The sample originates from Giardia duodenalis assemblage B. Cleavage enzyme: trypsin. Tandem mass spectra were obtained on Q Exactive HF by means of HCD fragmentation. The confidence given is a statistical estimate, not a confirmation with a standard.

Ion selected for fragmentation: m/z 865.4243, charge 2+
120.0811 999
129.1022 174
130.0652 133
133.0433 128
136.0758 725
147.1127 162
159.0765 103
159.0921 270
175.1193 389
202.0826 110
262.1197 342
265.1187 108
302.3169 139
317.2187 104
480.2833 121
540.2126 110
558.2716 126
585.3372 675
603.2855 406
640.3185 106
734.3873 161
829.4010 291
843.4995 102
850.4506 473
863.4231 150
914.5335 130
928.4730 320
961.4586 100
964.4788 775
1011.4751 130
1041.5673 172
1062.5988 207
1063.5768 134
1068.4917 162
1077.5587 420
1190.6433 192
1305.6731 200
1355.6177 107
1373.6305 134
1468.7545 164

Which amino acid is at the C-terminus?
It is arginine (R).

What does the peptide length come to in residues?
Number of residues: 14.

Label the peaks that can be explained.
175.12	y1 +R
734.39	y6
863.42	y7 +E
964.48	y8 +T
1077.56	y9 +I
1190.64	y10 +L
1305.67	y11 +D
1468.75	y12 +Y
262.12	b2 +FN
540.21	b4 +YD
585.34	y5-18
120.08	Imm-F
136.08	Imm-Y

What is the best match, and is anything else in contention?
FNYDLITEMSLIDR (almost certain, 99%)

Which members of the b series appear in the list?
b2 and b4.

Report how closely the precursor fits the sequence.
m/z (calc) = 865.4269; error = -3.0 ppm.